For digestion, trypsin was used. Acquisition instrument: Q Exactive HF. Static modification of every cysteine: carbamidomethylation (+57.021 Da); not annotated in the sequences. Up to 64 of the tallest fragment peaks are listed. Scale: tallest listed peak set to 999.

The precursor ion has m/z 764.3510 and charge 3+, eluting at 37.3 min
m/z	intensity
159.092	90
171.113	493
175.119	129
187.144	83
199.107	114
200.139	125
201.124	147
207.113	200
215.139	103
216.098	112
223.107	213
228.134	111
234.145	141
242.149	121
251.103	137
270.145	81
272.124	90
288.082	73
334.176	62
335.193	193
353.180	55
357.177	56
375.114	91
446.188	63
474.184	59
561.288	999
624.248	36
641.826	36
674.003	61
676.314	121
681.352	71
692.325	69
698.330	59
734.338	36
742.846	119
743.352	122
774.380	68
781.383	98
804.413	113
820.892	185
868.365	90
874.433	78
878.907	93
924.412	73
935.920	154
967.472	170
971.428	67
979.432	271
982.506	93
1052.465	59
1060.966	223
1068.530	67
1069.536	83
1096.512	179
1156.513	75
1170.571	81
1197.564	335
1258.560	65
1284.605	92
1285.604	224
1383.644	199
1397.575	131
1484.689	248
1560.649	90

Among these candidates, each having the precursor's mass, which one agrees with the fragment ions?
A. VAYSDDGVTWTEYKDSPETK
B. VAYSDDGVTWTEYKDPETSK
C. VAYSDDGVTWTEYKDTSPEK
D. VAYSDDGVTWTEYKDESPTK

Answer B: VAYSDDGVTWTEYKDPETSK.

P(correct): 0.99
Explained peaks: {"561.288": "y5", "171.113": "b2", "1197.564": "y10", "979.432": "y17^2", "1484.689": "y12", "1060.966": "y18^2", "223.107": "YS-CO internal", "1383.644": "y11", "335.193": "y3", "820.892": "y14^2", "1096.512": "y9", "967.472": "y8", "935.920": "y16^2", "201.124": "VT internal", "234.145": "y2", "251.103": "YS internal", "743.352": "y12^2+i", "676.314": "y6", "742.846": "y12^2", "804.413": "y7", "375.114": "SDDG internal", "272.124": "DGV internal", "288.082": "DDG internal", "692.325": "y11^2", "334.176": "b3", "734.338": "y12-NH3^2"}